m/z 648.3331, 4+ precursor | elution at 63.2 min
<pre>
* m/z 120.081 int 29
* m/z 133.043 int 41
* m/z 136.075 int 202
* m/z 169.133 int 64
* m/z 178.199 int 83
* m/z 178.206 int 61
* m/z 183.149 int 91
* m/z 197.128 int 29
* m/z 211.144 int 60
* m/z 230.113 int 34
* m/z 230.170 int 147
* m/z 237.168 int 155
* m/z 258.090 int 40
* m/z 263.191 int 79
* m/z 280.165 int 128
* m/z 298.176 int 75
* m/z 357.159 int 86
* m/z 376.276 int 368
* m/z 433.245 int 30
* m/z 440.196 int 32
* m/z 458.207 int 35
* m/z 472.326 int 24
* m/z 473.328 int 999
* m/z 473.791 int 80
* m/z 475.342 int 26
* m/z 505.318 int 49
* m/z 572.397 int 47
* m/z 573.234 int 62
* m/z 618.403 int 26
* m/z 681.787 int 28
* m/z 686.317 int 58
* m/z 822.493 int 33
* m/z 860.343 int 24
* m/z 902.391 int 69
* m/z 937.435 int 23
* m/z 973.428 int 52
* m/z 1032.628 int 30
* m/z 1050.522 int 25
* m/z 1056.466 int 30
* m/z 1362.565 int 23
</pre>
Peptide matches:
#1 LPC[Carbamidomethyl]SLDSEATQC[Carbamidomethyl]PVPLSYVPK[TMT6plex] (confidence 98%)
Molecular formula: C111[13C]4H185N26[15N]O36S2
Share of listed intensity explained: 84%
Peak identities:
376.276 → y(1)
473.328 → y(2)
237.168 → y(2)^2
572.397 → y(3)
822.493 → y(5)
1032.628 → y(7)
211.144 → b(2)
458.207 → b(4)
686.317 → b(6)
902.391 → b(8)
973.428 → b(9)
1362.565 → b(12)
440.196 → b(4)-18
1056.466 → b(10)-18
183.149 → a(2)
169.133 → int. PV-28
197.128 → int. PV
230.113 → int. TQ
258.090 → int. PC[Carbamidomethyl]
280.165 → int. PLS-18
298.176 → int. PLS
357.159 → int. C[Carbamidomethyl]PV
573.234 → int. PC[Carbamidomethyl]SLD
133.043 → C(cam) immonium
136.075 → Y immonium
230.170 → tag ion

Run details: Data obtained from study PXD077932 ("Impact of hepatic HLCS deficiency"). Source organism: Mus musculus. Liver lysed in 8 M urea/TEAB, digested with LysC and trypsin, TMT 10-plex labelled, basic pH reverse-phase fractionation into 24 fractions, each run 2 h on Easy nLC 1200 with Orbitrap Fusion Lumos, HCD MS2. The sample: run type: fraction series; material: liver; genotype: Hlcs floxed; time: 24 h fasted; tmt mix: eGFP-injected control and iCre-injected Hlcs liver knockout; fraction: 13. The digesting enzyme was trypsin. Data were collected with HCD fragmentation on Orbitrap Fusion Lumos.